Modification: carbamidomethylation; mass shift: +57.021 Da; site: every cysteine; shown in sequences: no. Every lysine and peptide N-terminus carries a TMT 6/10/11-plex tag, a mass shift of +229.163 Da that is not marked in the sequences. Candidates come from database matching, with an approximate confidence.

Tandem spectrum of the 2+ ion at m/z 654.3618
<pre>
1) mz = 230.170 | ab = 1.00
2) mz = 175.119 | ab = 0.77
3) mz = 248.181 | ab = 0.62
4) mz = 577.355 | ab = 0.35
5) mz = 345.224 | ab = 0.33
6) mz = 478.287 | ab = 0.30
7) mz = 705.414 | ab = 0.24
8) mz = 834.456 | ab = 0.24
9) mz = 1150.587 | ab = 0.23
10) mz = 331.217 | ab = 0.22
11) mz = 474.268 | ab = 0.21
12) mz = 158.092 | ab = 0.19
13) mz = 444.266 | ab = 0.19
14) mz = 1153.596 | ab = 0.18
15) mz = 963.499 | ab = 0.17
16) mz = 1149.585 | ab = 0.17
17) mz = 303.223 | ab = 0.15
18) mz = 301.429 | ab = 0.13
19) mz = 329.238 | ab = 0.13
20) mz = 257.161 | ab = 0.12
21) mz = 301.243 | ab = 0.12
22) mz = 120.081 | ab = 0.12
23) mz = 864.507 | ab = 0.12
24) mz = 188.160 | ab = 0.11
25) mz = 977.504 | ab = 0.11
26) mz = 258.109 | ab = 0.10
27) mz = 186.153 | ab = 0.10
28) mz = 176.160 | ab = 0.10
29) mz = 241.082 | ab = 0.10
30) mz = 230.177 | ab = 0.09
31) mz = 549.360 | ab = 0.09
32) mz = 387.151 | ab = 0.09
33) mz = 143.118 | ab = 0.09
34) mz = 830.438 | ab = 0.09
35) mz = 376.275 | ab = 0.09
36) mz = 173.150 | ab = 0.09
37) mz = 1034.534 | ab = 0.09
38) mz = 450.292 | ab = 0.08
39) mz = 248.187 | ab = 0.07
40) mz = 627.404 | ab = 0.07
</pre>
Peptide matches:
#1 TFVQEEAVR (confidence 99%)
Elemental formula: C55[13C]4H95N14[15N]O18; Calculated monoisotopic mass: 1306.7084 Da; Matched intensity: 64%; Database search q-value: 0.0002; Measured neutral mass: 1306.709 Da; Order not fixed by the main ion series: none
Ion assignments:
  175.119 y1
  345.224 y3
  474.268 y4
  830.438 y7
  977.504 y8
  331.217 b1
  478.287 b2
  577.355 b3
  705.414 b4
  834.456 b5
  963.499 b6
  1034.534 b7
  158.092 y1-NH3
  257.161 y2-NH3
  303.223 a1
  450.292 a2
  549.360 a3
  258.109 QE internal
  387.151 QEE internal
  120.081 imm F
  230.170 cleaved tag

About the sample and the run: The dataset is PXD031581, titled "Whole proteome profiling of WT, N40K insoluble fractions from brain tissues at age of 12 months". Organism: Mus musculus. Experimental condition: run type: fraction series; material: hippocampus; time: 12 months of age; extract: RIPA-insoluble fraction (8 M urea, 2% SDS); tmt mix: wild type and N40K transgenic; fraction: 36. The proteins were cleaved with trypsin. The mass spectrometer used was Q Exactive HF, with HCD as the fragmentation method.